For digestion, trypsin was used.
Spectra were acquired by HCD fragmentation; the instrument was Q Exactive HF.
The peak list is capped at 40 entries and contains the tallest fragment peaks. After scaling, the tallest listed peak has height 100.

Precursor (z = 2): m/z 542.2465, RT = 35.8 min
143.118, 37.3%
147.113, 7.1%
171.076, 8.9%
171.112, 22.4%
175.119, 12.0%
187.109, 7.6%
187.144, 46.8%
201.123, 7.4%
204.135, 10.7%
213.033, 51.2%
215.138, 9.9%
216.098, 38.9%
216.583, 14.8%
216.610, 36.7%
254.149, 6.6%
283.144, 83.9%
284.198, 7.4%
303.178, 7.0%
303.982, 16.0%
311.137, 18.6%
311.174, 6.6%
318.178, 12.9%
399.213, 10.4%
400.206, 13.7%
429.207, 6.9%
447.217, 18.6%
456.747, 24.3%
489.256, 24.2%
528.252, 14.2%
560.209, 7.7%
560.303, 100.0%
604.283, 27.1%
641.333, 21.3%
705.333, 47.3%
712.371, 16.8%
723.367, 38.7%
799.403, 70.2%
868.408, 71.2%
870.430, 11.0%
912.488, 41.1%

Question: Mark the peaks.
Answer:
175.12 y1
303.18 y2
489.26 y3
604.28 y4
705.33 y5
216.10 b2

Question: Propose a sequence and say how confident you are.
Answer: TNYTDWQR (0.99)